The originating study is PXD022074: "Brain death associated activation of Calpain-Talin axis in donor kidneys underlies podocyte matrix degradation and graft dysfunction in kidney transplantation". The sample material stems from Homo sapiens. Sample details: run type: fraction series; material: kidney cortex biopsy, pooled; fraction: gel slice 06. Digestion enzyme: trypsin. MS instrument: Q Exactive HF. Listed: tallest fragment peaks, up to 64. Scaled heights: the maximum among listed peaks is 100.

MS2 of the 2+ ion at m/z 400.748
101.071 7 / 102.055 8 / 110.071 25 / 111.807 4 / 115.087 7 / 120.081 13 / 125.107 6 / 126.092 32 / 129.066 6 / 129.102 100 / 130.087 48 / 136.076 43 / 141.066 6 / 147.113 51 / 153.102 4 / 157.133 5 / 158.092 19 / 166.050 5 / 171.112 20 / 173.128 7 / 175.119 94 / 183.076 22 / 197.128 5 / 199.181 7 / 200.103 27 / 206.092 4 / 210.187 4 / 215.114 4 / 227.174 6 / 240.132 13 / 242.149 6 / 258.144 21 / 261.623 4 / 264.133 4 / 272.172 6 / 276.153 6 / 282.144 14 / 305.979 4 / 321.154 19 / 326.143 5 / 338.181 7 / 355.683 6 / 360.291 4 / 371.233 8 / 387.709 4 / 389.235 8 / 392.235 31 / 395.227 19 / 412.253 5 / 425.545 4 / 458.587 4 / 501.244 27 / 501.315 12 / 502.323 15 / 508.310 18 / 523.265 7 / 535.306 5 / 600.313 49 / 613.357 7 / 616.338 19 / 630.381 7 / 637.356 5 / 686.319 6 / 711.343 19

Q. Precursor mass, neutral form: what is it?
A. The calculation (m/z − 1.00728) × 2 returns 799.481 Da.

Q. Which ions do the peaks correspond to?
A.
- 147.113: y1+ +K
- 276.153: y2+ +E
- 389.235: y3+ +I
- 502.323: y4+ +I
- 412.253: b4+
- 129.102: y1-H2O+
- 130.087: y1-NH3+
- 258.144: y2-H2O+
- 371.233: y3-H2O+
- 282.144: b3-NH3+
- 395.227: b4-NH3+
- 508.310: b5-NH3+
- 637.356: b6-NH3+
- 101.071: a1+
- 392.235: prec-NH3++
- 102.055: immonium E

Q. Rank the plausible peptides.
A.
1. QVAIIEK: 0.90

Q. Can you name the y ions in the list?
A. y1, y2, y3 and y4.